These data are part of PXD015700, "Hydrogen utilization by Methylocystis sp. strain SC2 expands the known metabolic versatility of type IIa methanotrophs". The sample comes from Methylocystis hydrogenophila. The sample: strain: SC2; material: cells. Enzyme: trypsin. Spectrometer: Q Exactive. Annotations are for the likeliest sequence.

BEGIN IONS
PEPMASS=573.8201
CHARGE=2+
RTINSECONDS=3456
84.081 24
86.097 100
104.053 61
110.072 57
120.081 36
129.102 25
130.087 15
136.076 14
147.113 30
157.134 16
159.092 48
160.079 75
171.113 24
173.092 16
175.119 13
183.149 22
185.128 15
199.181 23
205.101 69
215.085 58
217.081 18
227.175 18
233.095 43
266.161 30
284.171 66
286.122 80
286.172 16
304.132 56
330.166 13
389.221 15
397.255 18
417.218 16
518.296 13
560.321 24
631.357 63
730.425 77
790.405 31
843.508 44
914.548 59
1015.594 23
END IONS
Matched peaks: y1 +K at 147.113, y2 +H at 284.171, y3 +I at 397.255, y4 +Y at 560.321, y5 +A at 631.357, y6 +V at 730.425, y7 +L at 843.508, y8 +A at 914.548, y9 +T at 1015.594, b2 +MT at 233.095, b3 +A at 304.132, b4 +L at 417.218, y1-H2O at 129.102, y1-NH3 at 130.087, y2-H2O at 266.161, b2-H2O at 215.085, b3-H2O at 286.122, a2 at 205.101, a4 at 389.221, int(AL-CO) at 157.134, int(VA) at 171.113, int(TA) at 173.092, int(AL) at 185.128, K-NH3 immonium at 84.081, L/I immonium at 86.097, M immonium at 104.053, H immonium at 110.072, Y immonium at 136.076
Match: MTALVAYIHK
Confidence in the match: firm, 99%
Modifications: none | Elemental formula: C53H87N13O13S | Monoisotopic mass: 1145.6267 Da | Share of listed intensity explained: 78% | Cleavages seen: 9 of 9 | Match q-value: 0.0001 | Observed mass: 1145.626 Da